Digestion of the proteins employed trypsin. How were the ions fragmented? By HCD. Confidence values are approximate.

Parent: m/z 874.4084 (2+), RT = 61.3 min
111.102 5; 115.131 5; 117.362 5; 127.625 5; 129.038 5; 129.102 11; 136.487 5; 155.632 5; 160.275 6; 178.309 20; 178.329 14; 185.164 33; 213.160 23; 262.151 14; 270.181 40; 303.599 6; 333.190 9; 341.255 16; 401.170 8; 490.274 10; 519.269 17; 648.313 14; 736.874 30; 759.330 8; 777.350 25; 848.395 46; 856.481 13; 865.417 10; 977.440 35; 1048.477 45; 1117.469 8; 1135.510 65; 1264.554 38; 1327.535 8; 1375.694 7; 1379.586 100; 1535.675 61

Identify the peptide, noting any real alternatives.
VLGVDESAEAEEWASR
Assignment confidence: 99%

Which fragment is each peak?
262.151 y2
333.190 y3
519.269 y4
648.313 y5
777.350 y6
848.395 y7
977.440 y8
1048.477 y9
1135.510 y10
1264.554 y11
1379.586 y12
1535.675 y14
213.160 b2
270.181 b3
759.330 y14-H2O^2+
185.164 a2
865.417 precursor-H2O^2+
401.170 int(GVDE)

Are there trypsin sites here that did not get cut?
No missed sites.

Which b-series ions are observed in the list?
b2 and b3.